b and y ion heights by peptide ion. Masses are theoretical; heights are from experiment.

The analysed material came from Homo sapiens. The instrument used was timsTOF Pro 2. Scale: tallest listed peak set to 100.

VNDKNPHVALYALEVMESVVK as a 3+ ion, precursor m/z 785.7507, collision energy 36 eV
432.282	56	y4
488.254	39	b9++
544.796	100	b10++
626.328	59	b11++
661.846	81	b12++
692.365	32	y6
718.388	72	b13++
782.910	55	b14++
791.433	40	y7
805.395	59	b7
892.984	48	y16++
920.476	20	y8
1006.001	46	b18++
1033.560	32	y9
1104.597	16	y10
1322.685	44	b12

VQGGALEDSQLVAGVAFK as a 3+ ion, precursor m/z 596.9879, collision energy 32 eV
228.134	27	b2
294.181	56	y2
342.177	25	b4
365.218	25	y3
402.753	34	y8++
413.214	24	b5
521.308	64	y5
526.298	24	b6
592.345	82	y6
655.341	39	b7
691.414	100	y7
770.368	19	b8
804.498	41	y8
857.400	37	b9
932.556	17	y9
985.458	25	b10
1098.543	7	b11
1263.658	9	y12

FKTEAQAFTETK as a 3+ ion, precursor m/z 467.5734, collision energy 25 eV
276.171	27	b2
353.182	39	b6++
377.203	45	y3
388.701	65	b7++
448.230	75	y8++
478.251	42	y4
506.261	42	b4
577.280	50	b10++
577.298	33	b5
625.319	65	y5
627.322	61	y11++
627.804	6	b11++
696.356	69	y6
705.357	40	b6
776.394	44	b7
824.415	100	y7
895.452	43	y8
1125.542	29	y10

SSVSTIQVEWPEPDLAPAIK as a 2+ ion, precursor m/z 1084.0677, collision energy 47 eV
428.287	81	y4
462.219	63	b5
499.324	55	y5
575.304	97	b6
802.430	84	b8
931.473	55	b9
1050.583	39	y10
1236.662	67	y11
1592.832	100	y14

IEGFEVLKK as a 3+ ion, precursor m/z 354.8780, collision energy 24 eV
244.184	38	y4++
382.239	100	y6++
487.360	58	y4
616.403	56	y5
763.471	42	y6
820.493	25	y7

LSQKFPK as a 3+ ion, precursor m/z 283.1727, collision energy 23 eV
244.166	88	y2
367.713	100	y6++
391.234	87	y3
457.277	42	b4
519.329	72	y4
604.345	85	b5
647.388	21	y5

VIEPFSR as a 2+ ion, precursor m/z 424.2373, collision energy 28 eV
262.151	32	y2
342.202	49	b3
409.219	23	y3
506.272	74	y4
635.315	100	y5
748.399	25	y6

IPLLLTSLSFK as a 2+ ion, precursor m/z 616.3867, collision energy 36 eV
211.144	31	b2
294.181	32	y2
324.228	31	b3
381.213	26	y3
437.312	35	b4
494.297	18	y4
550.396	22	b5
581.329	26	y5
651.444	21	b6
682.377	68	y6
738.476	21	b7
795.461	83	y7
851.560	10	b8
908.545	100	y8
1021.629	44	y9
1118.682	30	y10

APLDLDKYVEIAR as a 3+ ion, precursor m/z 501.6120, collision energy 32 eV
246.156	58	y2
359.240	44	y3
397.208	23	b4
439.758	45	y7++
488.283	54	y4
497.272	15	y8++
510.292	16	b5
553.814	64	y9++
587.351	100	y5
611.327	48	y10++
625.319	23	b6
664.858	33	b12++
667.869	55	y11++
716.396	45	y12++
750.414	26	y6
753.414	21	b7
878.509	19	y7
993.536	54	y8
1106.620	23	y9
1221.647	17	y10

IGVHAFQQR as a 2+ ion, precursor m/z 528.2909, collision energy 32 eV
407.240	32	b4
431.236	31	y3
478.277	18	b5
578.305	37	y4
625.346	24	b6
649.342	100	y5
753.404	21	b7
786.401	38	y6
885.469	17	y7
942.490	32	y8

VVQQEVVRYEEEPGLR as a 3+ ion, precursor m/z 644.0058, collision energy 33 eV
327.203	51	b3
442.277	22	y4
571.320	28	y5
574.788	34	y9++
584.304	23	b5
624.323	72	y10++
673.857	60	y11++
683.372	27	b6
700.362	29	y6
738.378	30	y12++
793.396	30	b13++
802.407	25	y13++
829.405	30	y7
866.437	100	y14++
915.971	53	y15++
992.468	17	y8
1230.648	3	b10

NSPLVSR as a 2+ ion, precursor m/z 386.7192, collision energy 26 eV
262.151	25	y2
299.135	13	b3
361.219	48	y3
474.303	53	y4
571.356	100	y5
658.388	21	y6